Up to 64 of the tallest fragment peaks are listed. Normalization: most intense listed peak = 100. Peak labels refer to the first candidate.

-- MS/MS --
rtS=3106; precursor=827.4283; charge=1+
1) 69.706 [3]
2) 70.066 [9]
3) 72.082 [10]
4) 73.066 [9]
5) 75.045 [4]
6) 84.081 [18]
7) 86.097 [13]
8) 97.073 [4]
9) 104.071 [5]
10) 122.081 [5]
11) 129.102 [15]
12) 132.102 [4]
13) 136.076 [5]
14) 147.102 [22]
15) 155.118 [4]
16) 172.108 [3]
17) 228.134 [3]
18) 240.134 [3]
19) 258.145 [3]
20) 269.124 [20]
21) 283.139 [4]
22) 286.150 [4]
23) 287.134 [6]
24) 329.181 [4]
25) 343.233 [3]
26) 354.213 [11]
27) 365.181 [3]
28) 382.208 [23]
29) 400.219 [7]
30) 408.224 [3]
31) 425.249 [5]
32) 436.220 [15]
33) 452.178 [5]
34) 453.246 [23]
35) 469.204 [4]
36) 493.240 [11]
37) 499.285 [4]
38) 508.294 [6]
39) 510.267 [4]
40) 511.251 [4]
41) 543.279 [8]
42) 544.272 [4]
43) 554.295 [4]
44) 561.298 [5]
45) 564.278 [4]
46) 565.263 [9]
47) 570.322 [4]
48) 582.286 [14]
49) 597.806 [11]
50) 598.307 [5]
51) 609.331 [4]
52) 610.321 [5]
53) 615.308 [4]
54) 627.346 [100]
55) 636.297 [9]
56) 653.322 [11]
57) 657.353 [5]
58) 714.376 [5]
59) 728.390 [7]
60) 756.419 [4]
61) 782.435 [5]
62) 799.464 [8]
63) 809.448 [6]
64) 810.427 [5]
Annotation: y7 (627.346), b5 (469.204), b6 (582.286), b7 (653.322), y3-H2O (228.134), y7-NH3 (610.321), b5-NH3 (452.178), b6-H2O (564.278), b6-NH3 (565.263), b7-NH3 (636.297), a6 (554.295), internal PGN (269.124), internal PGNL (382.208), internal PGNLA (453.246), internal PGNLAG (510.267), imm. P (70.066), imm. V (72.082), imm. L/I (86.097)
Peptide call: AEPGNLAGV, confident, 98%
Formula: C35H58N10O13; Monoisotopic mass: 826.4185 Da; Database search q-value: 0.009; Neutral mass: 826.421 Da

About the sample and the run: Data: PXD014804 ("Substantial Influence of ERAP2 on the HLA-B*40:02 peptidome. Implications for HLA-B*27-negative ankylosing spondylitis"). Organism of origin: Homo sapiens. Note that the peptides were measured with no protease digestion. Instrument: Q Exactive, HCD.